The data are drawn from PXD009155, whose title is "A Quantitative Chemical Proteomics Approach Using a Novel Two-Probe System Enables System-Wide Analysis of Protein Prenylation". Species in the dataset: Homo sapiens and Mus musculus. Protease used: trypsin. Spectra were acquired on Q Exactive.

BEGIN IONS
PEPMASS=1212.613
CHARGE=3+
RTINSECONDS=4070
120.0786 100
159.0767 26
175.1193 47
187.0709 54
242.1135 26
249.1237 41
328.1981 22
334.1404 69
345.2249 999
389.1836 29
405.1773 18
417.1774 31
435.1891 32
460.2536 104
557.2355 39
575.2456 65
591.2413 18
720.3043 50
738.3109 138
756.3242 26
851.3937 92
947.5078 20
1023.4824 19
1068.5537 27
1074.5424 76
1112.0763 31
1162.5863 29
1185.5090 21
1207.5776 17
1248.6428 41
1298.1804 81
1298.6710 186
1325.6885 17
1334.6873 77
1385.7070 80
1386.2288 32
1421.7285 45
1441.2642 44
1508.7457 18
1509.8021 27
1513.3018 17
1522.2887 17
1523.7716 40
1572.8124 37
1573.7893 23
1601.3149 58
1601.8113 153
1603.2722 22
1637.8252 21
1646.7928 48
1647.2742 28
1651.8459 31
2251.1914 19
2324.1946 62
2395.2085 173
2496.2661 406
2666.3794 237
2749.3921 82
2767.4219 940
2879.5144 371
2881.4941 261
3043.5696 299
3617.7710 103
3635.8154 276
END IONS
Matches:
* GEFTGTYITAVTATSNEIKESPLH(cam)GTQNTINKR [less likely, 35%]
* GEFTGTYITAVTATSNEIKESPLHGTQNTINK(cam)R [less likely, 20%]
* GEFTGTYITAVTATSNEIK(cam)ESPLHGTQNTINKR [less likely, 10%]
* GEFTGTYITAVTATSNEIKE(cam)SPLHGTQNTINKR [less likely, 5%]
The peaks do not settle the modification site.
Precursor neutral mass: 3634.817 Da
Marked peaks, taking the likeliest candidate: 2767.4219 -> y25+, 2496.2661 -> y22+, 3043.5696 -> y27+, 3635.8154 -> p+, 2666.3794 -> y24+, 1298.6710 -> y23++ M+1, 2395.2085 -> y21+, 1601.8113 -> y29++ M+1, 738.3109 -> b7-H2O+, 120.0786 -> imm. F, 851.3937 -> b8-H2O+, 2749.3921 -> y25-H2O+, 1298.1804 -> y23++, 334.1404 -> b3+, 575.2456 -> b6-H2O+, 2324.1946 -> y20+, 1601.3149 -> y29++, 187.0709 -> b2+, 175.1193 -> y1+, 1248.6428 -> y22++, 249.1237 -> int(FT), 1572.8124 -> y28++, 435.1891 -> b4+, 1112.0763 -> y19++, 1651.8459 -> y14+, 417.1774 -> b4-H2O+, 1162.5863 -> y20++, 1068.5537 -> y18++, 159.0767 -> a2+, 756.3242 -> b7+, 1023.4824 -> b10-H2O+, 1513.3018 -> y27-H2O++, 1522.2887 -> y27++